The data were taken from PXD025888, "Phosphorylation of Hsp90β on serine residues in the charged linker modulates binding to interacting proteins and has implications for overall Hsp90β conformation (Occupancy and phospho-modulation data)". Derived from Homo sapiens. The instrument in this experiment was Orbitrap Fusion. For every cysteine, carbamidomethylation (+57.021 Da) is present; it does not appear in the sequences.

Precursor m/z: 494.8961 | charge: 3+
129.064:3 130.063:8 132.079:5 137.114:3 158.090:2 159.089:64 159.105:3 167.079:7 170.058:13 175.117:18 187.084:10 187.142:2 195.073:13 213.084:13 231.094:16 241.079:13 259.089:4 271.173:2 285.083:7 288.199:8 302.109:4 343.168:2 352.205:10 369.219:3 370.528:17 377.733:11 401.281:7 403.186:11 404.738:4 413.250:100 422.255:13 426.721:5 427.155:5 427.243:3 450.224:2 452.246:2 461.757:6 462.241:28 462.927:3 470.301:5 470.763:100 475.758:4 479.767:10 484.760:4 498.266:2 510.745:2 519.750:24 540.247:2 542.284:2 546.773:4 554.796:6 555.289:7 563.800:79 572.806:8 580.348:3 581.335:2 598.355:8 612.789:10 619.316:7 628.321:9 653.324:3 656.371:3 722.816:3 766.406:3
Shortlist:
1) EEWDARQS(ph)IIR 99%
Chemical formula: C60H96N19O23P
Precursor mass error: +0.0 ppm
Intensity explained: 69%
Backbone bonds with an ion: 7 of 10
Protein match: ADP-ribosylation factor-like protein 6-interacting protein 4 (ARL6IP4, Q66PJ3)
Position in protein: 175-185
Neutral mass: 1481.666 Da
Stretches of unproven order: R6-S8
Peak assignments: 470.763 is y8-H3PO4^2, 413.250 is y7-H3PO4^2, 563.800 is y9-H3PO4^2, 159.089 is immonium W, 462.241 is y7^2, 519.750 is y8^2, 175.117 is y1, 231.094 is a2, 241.079 is b2-H2O, 377.733 is y6-H3PO4^2, 612.789 is y9^2, 628.321 is y10-H3PO4^2, 598.355 is y5-H3PO4, 288.199 is y2, 401.281 is y3, 426.721 is y6^2, 427.155 is b3-H2O, 470.301 is y4-H3PO4, 302.109 is internal WD, 259.089 is b2, 158.090 is y1-NH3, 510.745 is y8-H2O^2, 271.173 is y2-NH3, 343.168 is internal DAR